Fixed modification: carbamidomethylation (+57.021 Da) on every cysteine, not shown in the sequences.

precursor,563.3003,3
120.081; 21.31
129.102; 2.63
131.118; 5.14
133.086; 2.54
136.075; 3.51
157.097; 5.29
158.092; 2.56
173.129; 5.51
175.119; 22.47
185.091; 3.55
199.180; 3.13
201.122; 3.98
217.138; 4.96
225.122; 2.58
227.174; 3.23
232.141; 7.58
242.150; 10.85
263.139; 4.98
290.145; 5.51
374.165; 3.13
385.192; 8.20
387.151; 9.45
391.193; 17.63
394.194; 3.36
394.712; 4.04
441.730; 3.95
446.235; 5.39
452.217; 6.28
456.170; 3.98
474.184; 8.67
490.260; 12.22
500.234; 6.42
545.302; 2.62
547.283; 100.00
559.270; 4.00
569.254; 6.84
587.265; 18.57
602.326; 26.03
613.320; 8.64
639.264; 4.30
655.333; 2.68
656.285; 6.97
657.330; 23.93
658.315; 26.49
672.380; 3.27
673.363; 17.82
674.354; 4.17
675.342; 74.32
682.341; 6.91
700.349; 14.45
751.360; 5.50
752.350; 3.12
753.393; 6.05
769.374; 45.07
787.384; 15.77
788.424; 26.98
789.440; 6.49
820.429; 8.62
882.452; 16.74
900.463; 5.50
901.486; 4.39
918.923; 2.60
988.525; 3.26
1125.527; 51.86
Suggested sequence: SPSSDLLSILQGVTDR, confident, 99%
Modifications: none
Calculated monoisotopic mass: 1686.8788 Da
Share of listed intensity explained: 68%
Bond coverage: 12 of 15
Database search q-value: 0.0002
Precursor neutral mass: 1686.879 Da
Residues the ladder does not order: S1-P2, S3-D5
Ions assigned:
120.081; 21.31 = unassigned
129.102; 2.63 = unassigned
131.118; 5.14 = unassigned
133.086; 2.54 = unassigned
136.075; 3.51 = unassigned
157.097; 5.29 = a(2)+
158.092; 2.56 = y(1)-NH3+
173.129; 5.51 = LS-CO internal
175.119; 22.47 = y(1)+
185.091; 3.55 = b(2)+
199.180; 3.13 = LL-CO internal
201.122; 3.98 = LS internal
217.138; 4.96 = unassigned
225.122; 2.58 = unassigned
227.174; 3.23 = LL internal
232.141; 7.58 = unassigned
242.150; 10.85 = LQ internal
263.139; 4.98 = unassigned
290.145; 5.51 = y(2)+
374.165; 3.13 = y(3)-NH3+
385.192; 8.20 = unassigned
387.151; 9.45 = PSSD internal
391.193; 17.63 = y(3)+
394.194; 3.36 = unassigned
394.712; 4.04 = y(7)++
441.730; 3.95 = unassigned
446.235; 5.39 = unassigned
452.217; 6.28 = unassigned
456.170; 3.98 = b(5)-H2O+
474.184; 8.67 = b(5)+
490.260; 12.22 = y(4)+
500.234; 6.42 = PSSDL internal
545.302; 2.62 = unassigned
547.283; 100.00 = y(5)+
559.270; 4.00 = a(6)+
569.254; 6.84 = b(6)-H2O+
587.265; 18.57 = b(6)+
602.326; 26.03 = unassigned
613.320; 8.64 = PSSDLL internal
639.264; 4.30 = unassigned
655.333; 2.68 = unassigned
656.285; 6.97 = unassigned
657.330; 23.93 = y(6)-H2O+
658.315; 26.49 = y(6)-NH3+
672.380; 3.27 = unassigned
673.363; 17.82 = unassigned
674.354; 4.17 = unassigned
675.342; 74.32 = y(6)+
682.341; 6.91 = b(7)-H2O+
700.349; 14.45 = b(7)+
751.360; 5.50 = unassigned
752.350; 3.12 = unassigned
753.393; 6.05 = unassigned
769.374; 45.07 = b(8)-H2O+
787.384; 15.77 = b(8)+
788.424; 26.98 = y(7)+
789.440; 6.49 = unassigned
820.429; 8.62 = unassigned
882.452; 16.74 = b(9)-H2O+
900.463; 5.50 = b(9)+
901.486; 4.39 = unassigned
918.923; 2.60 = unassigned
988.525; 3.26 = unassigned
1125.527; 51.86 = unassigned

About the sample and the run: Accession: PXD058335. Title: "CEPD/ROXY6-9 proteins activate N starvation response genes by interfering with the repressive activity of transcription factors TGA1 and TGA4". Derived from Arabidopsis thaliana. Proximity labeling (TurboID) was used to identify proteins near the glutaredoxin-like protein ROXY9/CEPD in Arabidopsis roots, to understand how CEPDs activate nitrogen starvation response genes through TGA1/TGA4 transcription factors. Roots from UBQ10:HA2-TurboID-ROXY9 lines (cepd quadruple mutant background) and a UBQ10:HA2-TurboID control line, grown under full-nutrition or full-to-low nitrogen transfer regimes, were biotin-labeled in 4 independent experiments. Experimental condition: strain: Col-0; material: root; treatment: biotin 150 µM, 1 h; extract: streptavidin pull-down of biotinylated proteins. Digestion of the proteins employed trypsin. These spectra were measured on Q Exactive HF. Note that fragments of known charge are reported as if singly charged.